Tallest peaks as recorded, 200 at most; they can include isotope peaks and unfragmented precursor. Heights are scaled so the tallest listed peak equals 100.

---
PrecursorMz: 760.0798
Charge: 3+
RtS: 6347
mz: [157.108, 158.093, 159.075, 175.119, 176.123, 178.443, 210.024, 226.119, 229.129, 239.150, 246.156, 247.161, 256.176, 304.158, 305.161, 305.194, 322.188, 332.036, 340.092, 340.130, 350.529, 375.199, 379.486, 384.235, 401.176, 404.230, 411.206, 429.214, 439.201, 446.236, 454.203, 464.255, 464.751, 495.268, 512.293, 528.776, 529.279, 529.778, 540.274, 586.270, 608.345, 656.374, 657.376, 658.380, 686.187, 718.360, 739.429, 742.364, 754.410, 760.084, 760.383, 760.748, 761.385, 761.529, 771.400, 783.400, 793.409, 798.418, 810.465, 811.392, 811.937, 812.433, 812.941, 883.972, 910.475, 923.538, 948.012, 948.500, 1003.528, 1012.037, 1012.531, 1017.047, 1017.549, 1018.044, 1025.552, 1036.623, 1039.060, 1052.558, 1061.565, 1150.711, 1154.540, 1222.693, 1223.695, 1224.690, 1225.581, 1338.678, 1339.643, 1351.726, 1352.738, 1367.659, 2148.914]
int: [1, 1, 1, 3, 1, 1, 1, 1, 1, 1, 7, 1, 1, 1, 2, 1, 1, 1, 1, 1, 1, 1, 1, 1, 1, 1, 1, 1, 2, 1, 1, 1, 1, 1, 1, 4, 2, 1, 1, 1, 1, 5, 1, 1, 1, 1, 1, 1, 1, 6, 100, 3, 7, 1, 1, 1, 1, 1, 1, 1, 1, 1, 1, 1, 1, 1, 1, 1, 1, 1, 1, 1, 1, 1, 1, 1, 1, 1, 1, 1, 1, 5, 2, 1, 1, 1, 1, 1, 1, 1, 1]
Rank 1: VRQQLNALLADERDPLAEAR (firm, 99%)
Modified residues: none | Chemical formula: C96H164N32O32 | Calculated monoisotopic mass: 2277.2189 Da | Bonds covered: 15 of 19 | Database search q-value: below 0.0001 | From protein: Ribosomal protein S8 (LtaPh_1808100, A0A640KDX6) | Location: 71-90 | Organism: Leishmania tarentolae | Precursor neutral mass: 2277.218 Da | Residues the ladder does not order: V1-R2, L5-N6, A10-D11, P15-L16
Identified fragments: 157.108 (y1-H2O) | 158.093 (y1-NH3) | 175.119 (y1) | 176.123 (y1 iso1) | 229.129 (y2-NH3) | 239.150 (b2-NH3) | 246.156 (y2) | 247.161 (y2 iso1) | 256.176 (b2) | 375.199 (y3) | 384.235 (b3) | 401.176 (internal DER) | 429.214 (y4-NH3) | 446.236 (y4) | 464.255 (y8^2+) | 495.268 (b4-NH3) | 512.293 (b4) | 528.776 (y9^2+) | 529.279 (y9^2+ iso1) | 529.778 (y9^2+ iso2) | 608.345 (b5-NH3) | 656.374 (y6) | 657.376 (y6 iso1) | 658.380 (y6 iso2) | 739.429 (b6) | 754.410 (b13^2+) | 760.084 (precursor^3+) | 771.400 (y7) | 810.465 (b7) | 811.937 (b14^2+) | 812.433 (b14^2+ iso1) | 812.941 (b14^2+ iso2) | 883.972 (y16^2+) | 910.475 (y8-NH3) | 923.538 (b8) | 948.012 (y17^2+) | 1003.528 (y18-NH3^2+) | 1012.037 (y18^2+) | 1012.531 (y18^2+ iso1) | 1017.047 (b18^2+) | 1017.549 (b18^2+ iso1) | 1018.044 (b18^2+ iso2) | 1036.623 (b9) | 1052.558 (b19^2+) | 1154.540 (y10-NH3) | 1222.693 (b11) | 1223.695 (b11 iso1) | 1224.690 (b11 iso2) | 1225.581 (y11-NH3) | 1338.678 (y12-NH3) | 1351.726 (b12) | 1352.738 (b12 iso1)

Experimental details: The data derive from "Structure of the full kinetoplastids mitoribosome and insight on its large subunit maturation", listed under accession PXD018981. The study's record names Leishmania tarentolae and Trypanosoma cruzi cruzi. The protease used was trypsin. Tandem mass spectra were obtained on Q Exactive.